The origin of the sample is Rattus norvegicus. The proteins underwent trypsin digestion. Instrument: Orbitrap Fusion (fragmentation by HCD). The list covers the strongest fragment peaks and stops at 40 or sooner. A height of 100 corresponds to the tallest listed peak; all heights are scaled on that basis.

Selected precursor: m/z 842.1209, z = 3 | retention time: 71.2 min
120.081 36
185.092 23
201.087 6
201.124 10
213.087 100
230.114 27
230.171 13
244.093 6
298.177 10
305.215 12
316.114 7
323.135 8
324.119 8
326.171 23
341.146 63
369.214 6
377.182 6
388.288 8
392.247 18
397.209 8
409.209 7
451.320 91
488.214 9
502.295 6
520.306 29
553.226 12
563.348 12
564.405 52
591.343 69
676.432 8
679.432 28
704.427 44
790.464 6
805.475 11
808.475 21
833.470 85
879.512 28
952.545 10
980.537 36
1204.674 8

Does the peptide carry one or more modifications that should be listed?
Yes, the peptide has a TMTpro tag on the N-terminus and a TMTpro tag on K17.

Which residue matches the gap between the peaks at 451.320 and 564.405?
The residue mass of leucine or isoleucine (L/I) is 113.084, which matches the gap of 113.085.

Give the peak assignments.
y_1 +K[TMTpro] at 451.320, y_2 +L at 564.405, y_3 +D at 679.432, y_4 +E at 808.475, y_5 +A at 879.512, y_8 +PDI at 1204.674, b_1 +[TMTpro]-S at 392.247, b_2 +Q at 520.306, b_3 +A at 591.343, b_4 +L at 704.427, b_5 +E at 833.470, b_6 +F at 980.537, y_4-H2O at 790.464, b_2-H2O at 502.295, a_3 at 563.348, a_4 at 676.432, a_5 at 805.475, a_6 at 952.545, int. PD-CO at 185.092, int. AE at 201.087, int. PD at 213.087, int. DQ at 244.093, int. AED at 316.114, int. PDI at 326.171, int. PDQ at 341.146, int. PDIA at 397.209, int. FPDQ at 488.214, int. PDQPD at 553.226, Imm-F at 120.081, cleaved tag at 305.215

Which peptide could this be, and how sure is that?
[TMTpro]-SQALEFPDQPDIAEDLK[TMTpro] - confident, 99%